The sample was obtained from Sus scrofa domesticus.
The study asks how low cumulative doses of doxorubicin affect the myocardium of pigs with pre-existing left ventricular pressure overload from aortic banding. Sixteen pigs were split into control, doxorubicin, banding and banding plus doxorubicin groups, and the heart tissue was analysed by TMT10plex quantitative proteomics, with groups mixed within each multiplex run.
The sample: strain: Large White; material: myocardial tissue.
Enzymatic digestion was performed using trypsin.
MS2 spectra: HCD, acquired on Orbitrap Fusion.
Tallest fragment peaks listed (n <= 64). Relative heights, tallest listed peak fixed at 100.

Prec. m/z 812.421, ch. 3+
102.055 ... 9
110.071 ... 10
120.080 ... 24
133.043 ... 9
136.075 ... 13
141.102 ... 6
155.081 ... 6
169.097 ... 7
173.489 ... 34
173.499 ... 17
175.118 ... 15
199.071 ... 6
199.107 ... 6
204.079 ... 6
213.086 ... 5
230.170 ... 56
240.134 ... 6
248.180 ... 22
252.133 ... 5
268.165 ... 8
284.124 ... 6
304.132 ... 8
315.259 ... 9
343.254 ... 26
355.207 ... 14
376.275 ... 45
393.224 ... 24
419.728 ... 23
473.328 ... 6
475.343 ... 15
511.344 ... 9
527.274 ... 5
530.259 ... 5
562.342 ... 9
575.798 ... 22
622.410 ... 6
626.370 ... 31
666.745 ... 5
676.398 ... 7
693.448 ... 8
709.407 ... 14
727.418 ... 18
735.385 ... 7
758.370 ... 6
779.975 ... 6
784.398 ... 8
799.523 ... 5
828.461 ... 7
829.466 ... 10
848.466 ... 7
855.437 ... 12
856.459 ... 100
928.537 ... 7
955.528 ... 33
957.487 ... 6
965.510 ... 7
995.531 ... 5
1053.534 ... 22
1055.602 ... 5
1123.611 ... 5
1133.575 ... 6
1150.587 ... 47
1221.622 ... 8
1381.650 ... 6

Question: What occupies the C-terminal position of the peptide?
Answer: Arginine [R].

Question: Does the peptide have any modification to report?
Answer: Yes, record a TMT 6/10/11-plex tag on the N-terminus and carbamidomethylation on C9.

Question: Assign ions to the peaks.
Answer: y1 175.12; y3 393.22; y6 784.40; y7 855.44; y9 1053.53; y9²⁺ 527.27; y10 1150.59; y10²⁺ 575.80; y11 1221.62; y12 1381.65; b1 343.25; b3 511.34; b4 626.37; b5 727.42; b6 856.46; b7 955.53; b5-H2O 709.41; a1 315.26; a6 828.46; int(PA-CO) 141.10; int(PA) 169.10; int(PT) 199.11; int(PAD) 284.12; int(PPTAY) 530.26; immonium E 102.06; immonium F 120.08; immonium C(cam) 133.04; immonium Y 136.08; whole tag 230.17

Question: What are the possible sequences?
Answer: (tmt)-LPADTEVVC(cam)APPTAYIDFAR
Chance of being right: 0.99
Alternative assignments: nothing close